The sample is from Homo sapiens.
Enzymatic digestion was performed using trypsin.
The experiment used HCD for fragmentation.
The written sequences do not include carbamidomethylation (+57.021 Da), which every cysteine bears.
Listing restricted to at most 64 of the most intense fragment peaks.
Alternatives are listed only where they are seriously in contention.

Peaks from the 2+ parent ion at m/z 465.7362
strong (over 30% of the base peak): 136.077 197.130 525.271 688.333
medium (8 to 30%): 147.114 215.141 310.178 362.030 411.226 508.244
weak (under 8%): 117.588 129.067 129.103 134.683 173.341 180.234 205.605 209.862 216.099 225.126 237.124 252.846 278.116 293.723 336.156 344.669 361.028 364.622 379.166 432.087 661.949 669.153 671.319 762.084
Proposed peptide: ELYNTYK 0.50; else EIYNTYK 0.50
Leucine and isoleucine cannot be told apart here.
Observed mass: 929.458 Da
Assignments, assuming the first:
129.103 → y1-H2O
136.077 → immonium Y
147.114 → y1
215.141 → a2
216.099 → NT internal
225.126 → b2-H2O
278.116 → YN internal
310.178 → y2
336.156 → y5-NH3++
344.669 → y5++
379.166 → YNT internal
411.226 → y3
508.244 → y4-NH3
525.271 → y4
688.333 → y5